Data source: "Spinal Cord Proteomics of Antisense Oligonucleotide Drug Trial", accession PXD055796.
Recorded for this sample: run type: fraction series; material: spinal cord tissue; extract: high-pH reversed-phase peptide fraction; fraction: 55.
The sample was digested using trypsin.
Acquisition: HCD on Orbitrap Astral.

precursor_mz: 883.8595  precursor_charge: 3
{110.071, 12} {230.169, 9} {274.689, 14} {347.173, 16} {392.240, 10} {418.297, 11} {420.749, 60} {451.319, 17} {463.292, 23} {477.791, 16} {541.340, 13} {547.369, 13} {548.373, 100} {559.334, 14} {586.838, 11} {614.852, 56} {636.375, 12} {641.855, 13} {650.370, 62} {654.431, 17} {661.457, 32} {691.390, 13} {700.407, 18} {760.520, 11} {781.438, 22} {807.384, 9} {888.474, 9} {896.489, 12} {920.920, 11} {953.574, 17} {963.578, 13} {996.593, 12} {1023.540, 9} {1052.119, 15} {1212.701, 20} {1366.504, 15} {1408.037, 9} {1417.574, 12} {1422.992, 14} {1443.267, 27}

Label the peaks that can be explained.
451.319 (y1 +K(tmtpro)); 548.373 (y2 +P); 274.689 (y2(2+)); 661.457 (y3 +L); 760.520 (y4 +V); 541.340 (b2 +(tmtpro)-VH); 654.431 (b3 +L); 392.240 (b4(2+) +E); 420.749 (b5(2+) +G); 953.574 (b6 +I); 614.852 (b8(2+) +FQ); 650.370 (b9(2+) +A); 781.438 (b11(2+) +VY); 641.855 (b9-NH3(2+)); 691.390 (b10-NH3(2+)); 347.173 (internal FQA); 110.071 (immonium H)

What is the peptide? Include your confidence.
- (tmtpro)-VHLEGIFQAVYTAGVVLPK(tmtpro) (prob. 0.99)

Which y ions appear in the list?
y1, y2, y3 and y4.

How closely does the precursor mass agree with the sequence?
+0.6 ppm, based on a calculated m/z of 883.8590.

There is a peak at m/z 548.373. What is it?
The signal at m/z 548.373 is annotated y2: the last 2 residues (PK), charge 1+.